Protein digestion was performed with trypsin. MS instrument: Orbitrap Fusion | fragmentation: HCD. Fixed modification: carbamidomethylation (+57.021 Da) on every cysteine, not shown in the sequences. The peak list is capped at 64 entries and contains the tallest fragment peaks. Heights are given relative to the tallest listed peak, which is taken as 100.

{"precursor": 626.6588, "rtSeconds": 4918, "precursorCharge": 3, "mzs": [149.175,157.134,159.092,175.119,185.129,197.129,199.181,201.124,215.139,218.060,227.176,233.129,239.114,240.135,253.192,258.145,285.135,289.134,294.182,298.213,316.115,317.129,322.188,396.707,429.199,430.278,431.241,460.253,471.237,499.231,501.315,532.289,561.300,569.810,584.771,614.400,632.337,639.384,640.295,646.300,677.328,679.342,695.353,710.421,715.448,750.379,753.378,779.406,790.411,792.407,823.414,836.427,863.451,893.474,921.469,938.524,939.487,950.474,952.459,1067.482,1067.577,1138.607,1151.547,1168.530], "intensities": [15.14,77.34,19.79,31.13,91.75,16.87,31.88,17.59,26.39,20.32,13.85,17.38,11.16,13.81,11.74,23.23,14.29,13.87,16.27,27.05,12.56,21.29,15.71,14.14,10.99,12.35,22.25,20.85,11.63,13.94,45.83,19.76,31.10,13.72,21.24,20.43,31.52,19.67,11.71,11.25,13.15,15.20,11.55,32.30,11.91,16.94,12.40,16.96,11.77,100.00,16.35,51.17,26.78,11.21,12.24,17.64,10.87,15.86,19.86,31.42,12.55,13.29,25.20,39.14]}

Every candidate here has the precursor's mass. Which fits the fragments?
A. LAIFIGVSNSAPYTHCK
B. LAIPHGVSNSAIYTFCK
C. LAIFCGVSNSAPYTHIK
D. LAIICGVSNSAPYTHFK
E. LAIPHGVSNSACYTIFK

Chosen: D (LAIICGVSNSAPYTHFK). Series b and y, matched ions: 2 for A, 2 for B, 2 for C, 11 for D and 3 for E.

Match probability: 99%
Interpreted peaks: 294.182 [y2]; 431.241 [y3]; 532.289 [y4]; 695.353 [y5]; 792.407 [y6]; 396.707 [y6^2]; 863.451 [y7]; 950.474 [y8]; 1151.547 [y10]; 185.129 [b2]; 298.213 [b3]; 157.134 [a2]; 317.129 [internal CGV]; 499.231 [internal PYTH]; 646.300 [internal PYTHF]
Probable co-eluting peptide: ELGDKDIPAVGFATGVER, charge 3, m/z 625.33; its peaks: 175.119 [y1]; 460.253 [y4]; 561.300 [y5]; 632.337 [y6]; 779.406 [y7]; 836.427 [y8]; 939.487 [b9]